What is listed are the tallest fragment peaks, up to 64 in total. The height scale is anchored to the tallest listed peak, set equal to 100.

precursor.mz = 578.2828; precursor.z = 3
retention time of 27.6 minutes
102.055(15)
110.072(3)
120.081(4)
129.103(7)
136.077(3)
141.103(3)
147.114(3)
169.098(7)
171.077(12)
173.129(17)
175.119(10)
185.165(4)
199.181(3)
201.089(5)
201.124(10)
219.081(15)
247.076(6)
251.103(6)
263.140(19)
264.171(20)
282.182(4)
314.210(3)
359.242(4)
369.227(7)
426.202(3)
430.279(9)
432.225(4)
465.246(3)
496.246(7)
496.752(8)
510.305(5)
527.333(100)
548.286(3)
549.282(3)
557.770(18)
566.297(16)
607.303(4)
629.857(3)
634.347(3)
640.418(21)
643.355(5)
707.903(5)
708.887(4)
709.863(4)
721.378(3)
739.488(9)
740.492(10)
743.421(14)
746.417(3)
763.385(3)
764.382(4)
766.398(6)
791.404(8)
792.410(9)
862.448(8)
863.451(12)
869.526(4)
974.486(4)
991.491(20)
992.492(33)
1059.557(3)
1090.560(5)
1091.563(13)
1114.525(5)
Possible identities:
- VRDHTFTAADVEQPF (low)
Neutral mass: 1731.827 Da
Explained peaks: Imm-E = 102.055, Imm-H = 110.072, Imm-F = 120.081, y2 = 263.140, b10²⁺ = 557.770, b11²⁺ = 607.303, b10 = 1114.525
Likely interfering peptide: VLDHTPGAAEVLPAIAR (3+, m/z 577.33): y1 = 175.119, y3 = 359.242, y4 = 430.279, b4 = 465.246, y5 = 527.333, b5 = 566.297, y6 = 640.418, y7 = 739.488, b8 = 791.404, b9 = 862.448, b10 = 991.491, b11 = 1090.560

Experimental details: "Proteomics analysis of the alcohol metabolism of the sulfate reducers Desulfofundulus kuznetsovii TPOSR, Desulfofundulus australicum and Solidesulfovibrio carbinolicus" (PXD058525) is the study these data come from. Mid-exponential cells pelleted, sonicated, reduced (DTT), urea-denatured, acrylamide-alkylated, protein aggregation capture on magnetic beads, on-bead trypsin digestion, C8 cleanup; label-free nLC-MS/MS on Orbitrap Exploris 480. Sample conditions: material: cells; genotype: wild type; treatment: electron donor: methanol; dose: 20 mM; medium: sulfate basal medium with cobalt and vitamin B12; time: mid-exponential phase. Digestion was done with trypsin. MS/MS on Orbitrap Exploris 480, fragmentation by HCD.